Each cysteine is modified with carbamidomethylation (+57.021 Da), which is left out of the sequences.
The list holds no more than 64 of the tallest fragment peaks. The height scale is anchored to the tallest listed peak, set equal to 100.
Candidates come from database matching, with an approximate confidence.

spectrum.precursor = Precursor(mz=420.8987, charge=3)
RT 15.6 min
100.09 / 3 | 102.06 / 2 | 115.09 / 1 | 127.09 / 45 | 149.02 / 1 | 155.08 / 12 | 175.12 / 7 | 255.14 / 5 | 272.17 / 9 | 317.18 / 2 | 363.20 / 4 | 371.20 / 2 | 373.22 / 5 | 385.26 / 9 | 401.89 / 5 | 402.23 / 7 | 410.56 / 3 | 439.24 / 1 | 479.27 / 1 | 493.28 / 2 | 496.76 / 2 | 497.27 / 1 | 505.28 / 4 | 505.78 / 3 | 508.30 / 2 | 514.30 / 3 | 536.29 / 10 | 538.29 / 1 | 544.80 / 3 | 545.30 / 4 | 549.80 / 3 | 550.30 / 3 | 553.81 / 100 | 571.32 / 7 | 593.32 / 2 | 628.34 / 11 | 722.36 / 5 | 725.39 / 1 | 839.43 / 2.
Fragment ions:
- y11^2+, 553.81
- a2, 127.09
- b2, 155.08
- y6, 628.34
- b6, 536.29
- y2, 272.17
- y3, 385.26
- y12^3+ 13C, 402.23
- y1, 175.12
- y5, 571.32
- y2-NH3, 255.14
- y12^3+, 401.89
- y11-NH3^2+, 545.30
- y7^2+, 363.20
- y10^2+, 505.28
- y4, 514.30
- y11-H2O^2+, 544.80
- a6, 508.30
- b7^2+, 317.18
- y9, 839.43
- y10-NH3^2+, 496.76
- immonium E, 102.06
- b5, 479.27
- y4-NH3, 497.27
- y7, 725.39
Rank 1: GPPR[Methyl]GGPGGELPR (prob. 99%)
Modified residues: methylation on R4
Molecular formula: C54H89N19O16
Calculated mass: 1259.6735 Da
Error: +0.6 ppm
Precursor neutral mass: 1259.674 Da

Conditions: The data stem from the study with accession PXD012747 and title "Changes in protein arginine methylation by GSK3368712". The sample was obtained from Homo sapiens. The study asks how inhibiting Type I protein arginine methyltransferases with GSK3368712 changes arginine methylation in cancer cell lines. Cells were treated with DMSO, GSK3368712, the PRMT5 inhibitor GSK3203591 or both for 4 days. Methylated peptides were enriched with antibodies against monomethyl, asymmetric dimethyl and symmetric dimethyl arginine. The peptides come from proteins digested with trypsin. Fragmented using HCD.